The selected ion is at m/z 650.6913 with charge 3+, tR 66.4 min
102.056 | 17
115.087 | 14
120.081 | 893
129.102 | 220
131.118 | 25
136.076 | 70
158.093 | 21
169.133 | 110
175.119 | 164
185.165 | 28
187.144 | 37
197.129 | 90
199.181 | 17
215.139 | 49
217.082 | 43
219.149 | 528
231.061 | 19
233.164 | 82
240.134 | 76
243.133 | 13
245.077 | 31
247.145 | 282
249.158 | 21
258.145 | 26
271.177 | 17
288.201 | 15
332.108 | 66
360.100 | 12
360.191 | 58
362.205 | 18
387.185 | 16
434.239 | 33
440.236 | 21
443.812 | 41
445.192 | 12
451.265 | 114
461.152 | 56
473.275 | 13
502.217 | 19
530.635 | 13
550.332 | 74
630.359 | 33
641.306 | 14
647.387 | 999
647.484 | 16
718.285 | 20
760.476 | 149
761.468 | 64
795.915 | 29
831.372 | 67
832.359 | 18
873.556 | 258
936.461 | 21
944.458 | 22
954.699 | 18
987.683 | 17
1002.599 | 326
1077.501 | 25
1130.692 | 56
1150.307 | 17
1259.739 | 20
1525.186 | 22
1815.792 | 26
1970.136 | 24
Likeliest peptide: VFITDDEKELLPVYLR (0.99)
Formula: C91H144N20O27
Theoretical neutral mass: 1949.0510 Da
Precursor mass error: +0.6 ppm
Stretches of unproven order: V1-F2, T4-D6
Fragment assignments:
175.119 → y1 +R
288.201 → y2 +L
451.265 → y3 +Y
550.332 → y4 +V
647.387 → y5 +P
760.476 → y6 +L
873.556 → y7 +L
1002.599 → y8 +E
1130.692 → y9 +K
1259.739 → y10 +E
630.359 → y10^2
795.915 → y13^2 +TDD
247.145 → b2 +VF
1077.501 → b9
158.093 → y1-NH3
271.177 → y2-NH3
434.239 → y3-NH3
219.149 → a2
169.133 → internal PV-CO
187.144 → internal IT-CO
197.129 → internal PV
215.139 → internal IT
217.082 → internal TD
231.061 → internal DD
240.134 → internal EK-H2O
243.133 → internal EL
245.077 → internal DE
258.145 → internal EK
332.108 → internal TDD
360.100 → internal DDE
360.191 → internal PVY
362.205 → internal FIT
387.185 → internal EKE
445.192 → internal ITDD
461.152 → internal TDDE
473.275 → internal LPVY
502.217 → internal DEKE
102.056 → E immonium
120.081 → F immonium
136.076 → Y immonium

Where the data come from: Peptides were produced with trypsin as the protease. Acquisition was done on Q Exactive.